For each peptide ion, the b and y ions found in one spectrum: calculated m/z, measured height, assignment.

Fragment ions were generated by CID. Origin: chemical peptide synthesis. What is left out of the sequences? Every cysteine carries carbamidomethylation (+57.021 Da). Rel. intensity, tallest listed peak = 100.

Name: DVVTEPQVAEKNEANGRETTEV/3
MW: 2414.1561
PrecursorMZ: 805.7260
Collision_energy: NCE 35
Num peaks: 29
314.171 6 b3
415.219 3 b4
453.220 1 y8 2+
544.261 7 b5
641.314 1 b6
674.329 3 y12 2+
720.354 7 b13 2+
734.368 48 y6
738.850 4 y13 2+
755.873 7 b14 2+
774.368 5 y14 2+
791.389 4 y7
823.903 1 y15 2+
868.441 2 b8
887.932 1 y16 2+
905.432 5 y8
919.456 5 b17 2+
936.458 97 y17 2+
939.478 2 b9
976.469 5 y9
983.977 5 b18 2+
1000.980 25 y18 2+
1034.501 10 b19 2+
1051.503 100 y19 2+
1068.521 2 b10
1085.025 15 b20 2+
1101.038 69 y20 2+
1149.546 16 b21 2+
1150.572 9 y21 2+

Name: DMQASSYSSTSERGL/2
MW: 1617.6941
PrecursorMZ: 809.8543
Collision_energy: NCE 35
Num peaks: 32
247.075 3 b2
345.224 12 y3
375.133 12 b3
418.709 3 y8 2+
446.170 21 b4
474.267 18 y4
500.241 5 y9 2+
533.202 16 b5
543.757 8 y10 2+
561.299 38 y5
587.273 8 y11 2+
620.234 9 b6
622.791 5 y12 2+
662.347 32 y6
686.821 54 y13 2+
715.796 39 b13 2+
744.307 96 b14 2+
749.379 43 y7
752.341 100 y14 2+
783.298 32 b7
836.411 72 y8
870.330 20 b8
957.362 8 b9
999.474 43 y9
1058.410 8 b10
1086.506 37 y10
1145.442 7 b11
1173.538 47 y11
1244.575 34 y12
1274.484 7 b12
1372.634 3 y13
1430.585 3 b13

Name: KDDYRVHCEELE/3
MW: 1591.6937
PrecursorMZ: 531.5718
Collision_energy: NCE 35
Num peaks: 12
261.145 11 y2
359.156 14 b3
458.197 15 y7 2+
537.743 2 b8 2+
602.264 15 b9 2+
617.780 23 y9 2+
666.786 89 b10 2+
675.293 3 y10 2+
679.260 3 y5
723.328 100 b11 2+
732.807 14 y11 2+
914.448 2 b7

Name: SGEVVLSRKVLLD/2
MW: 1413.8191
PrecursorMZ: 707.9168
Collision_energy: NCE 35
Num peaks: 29
247.129 6 y2
274.103 47 b3
360.213 9 y3
372.242 6 y6 2+
373.172 58 b4
414.732 3 b8 2+
459.281 7 y4
472.240 52 b5
478.780 5 b9 2+
521.835 27 y9 2+
528.314 78 b10 2+
571.369 100 y10 2+
584.856 97 b11 2+
585.324 74 b6
587.376 15 y5
635.890 36 y11 2+
641.398 98 b12 2+
664.401 15 y12 2+
672.356 9 b7
743.477 15 y6
828.457 45 b8
830.509 73 y7
943.594 95 y8
956.552 52 b9
1042.662 53 y9
1055.621 87 b10
1141.730 8 y10
1168.705 12 b11
1270.773 5 y11

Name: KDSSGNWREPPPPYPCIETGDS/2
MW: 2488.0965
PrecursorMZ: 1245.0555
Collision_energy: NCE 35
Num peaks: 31
589.258 2 b6
676.323 2 b12 2+
775.337 3 b7
781.303 1 y7
806.381 2 b14 2+
857.891 2 y15 2+
878.356 30 y8
931.438 13 b8
934.923 3 b16 2+
991.465 11 b17 2+
1007.952 1 y17 2+
1041.419 5 y9
1055.986 22 b18 2+
1060.481 74 b9
1106.510 10 b19 2+
1123.495 9 y20 2+
1135.021 6 b20 2+
1138.472 9 y10
1157.533 21 b10
1181.008 7 y21 2+
1192.534 100 b21 2+
1235.525 13 y11
1254.586 10 b11
1332.578 23 y12
1351.639 12 b12
1429.630 72 y13
1448.692 3 b13
1558.673 3 y14
1611.755 51 b14
1714.774 8 y15
1900.853 4 y16

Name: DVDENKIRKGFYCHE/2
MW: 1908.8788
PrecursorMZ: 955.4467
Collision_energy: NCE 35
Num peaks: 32
285.119 6 y2
330.130 1 b3
445.150 9 y3
459.172 1 b4
470.703 1 y7 2+
485.751 1 b8 2+
573.215 3 b5
605.295 1 y9 2+
608.213 10 y4
669.343 4 y10 2+
701.310 3 b6
726.364 40 y11 2+
733.375 3 b12 2+
755.282 9 y5
790.886 100 y12 2+
812.303 33 y6
813.391 18 b13 2+
814.394 16 b7
848.399 24 y13 2+
881.920 95 b14 2+
897.933 100 y14 2+
940.398 19 y7
970.495 13 b8
1096.499 37 y8
1098.590 32 b9
1155.612 8 b10
1209.583 27 y9
1302.680 14 b11
1337.678 6 y10
1451.721 3 y11
1465.743 19 b12
1625.774 4 b13

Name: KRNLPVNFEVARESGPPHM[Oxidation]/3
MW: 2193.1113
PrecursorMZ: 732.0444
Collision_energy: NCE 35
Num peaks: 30
303.112 2 y2
354.729 2 b6 2+
400.165 5 y3
485.285 2 b8 2+
497.218 12 y4
548.764 5 y10 2+
549.806 5 b9 2+
554.239 7 y5
599.341 26 b10 2+
613.285 2 y11 2+
634.859 7 b11 2+
641.271 7 y6
686.819 2 y12 2+
708.452 5 b6
712.910 12 b12 2+
777.431 23 b13 2+
820.947 9 b14 2+
822.494 2 b7
841.901 2 y15 2+
849.458 100 b15 2+
897.984 14 b16 2+
898.443 21 y16 2+
926.415 5 y8
946.510 16 b17 2+
955.465 9 y17 2+
997.452 5 y9
1015.040 37 b18 2+
1033.516 5 y18 2+
1096.520 2 y10
1098.605 5 b9

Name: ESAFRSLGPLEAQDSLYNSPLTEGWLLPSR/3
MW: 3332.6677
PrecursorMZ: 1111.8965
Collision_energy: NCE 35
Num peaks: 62
359.204 26 y3
472.288 27 y4
473.243 7 b9 2+
585.372 13 y5
586.327 4 y10 2+
591.289 3 b5
594.306 1 b11 2+
634.854 8 y11 2+
678.321 8 b6
693.854 2 b13 2+
751.368 1 b14 2+
771.451 9 y6
791.405 13 b7
794.884 3 b15 2+
816.923 6 y14 2+
828.473 32 y7
848.426 6 b8
851.426 9 b16 2+
873.465 2 y15 2+
932.957 13 b17 2+
945.479 3 b9
957.515 10 y8
974.494 3 y17 2+
989.979 16 b18 2+
1033.495 25 b19 2+
1038.523 3 y18 2+
1058.563 20 y9
1074.042 14 y19 2+
1082.021 4 b20 2+
1138.563 2 y20 2+
1171.647 6 y10
1187.605 13 b11
1189.087 8 b22 2+
1195.105 2 y21 2+
1243.632 5 y22 2+
1253.608 16 b23 2+
1258.643 6 b12
1268.700 40 y11
1272.142 6 y23 2+
1282.119 2 b24 2+
1328.684 5 y24 2+
1355.732 18 y12
1372.201 2 y25 2+
1375.159 18 b25 2+
1386.701 4 b13
1431.701 47 b26 2+
1450.251 2 y26 2+
1469.775 20 y13
1488.243 100 b27 2+
1501.728 7 b14
1523.785 2 y27 2+
1536.769 3 b28 2+
1559.304 1 y28 2+
1580.285 4 b29 2+
1588.760 3 b15
1632.838 8 y14
1701.844 6 b16
1745.922 1 y15
1832.954 1 y16
1864.908 2 b17
1947.981 1 y17
1978.950 2 b18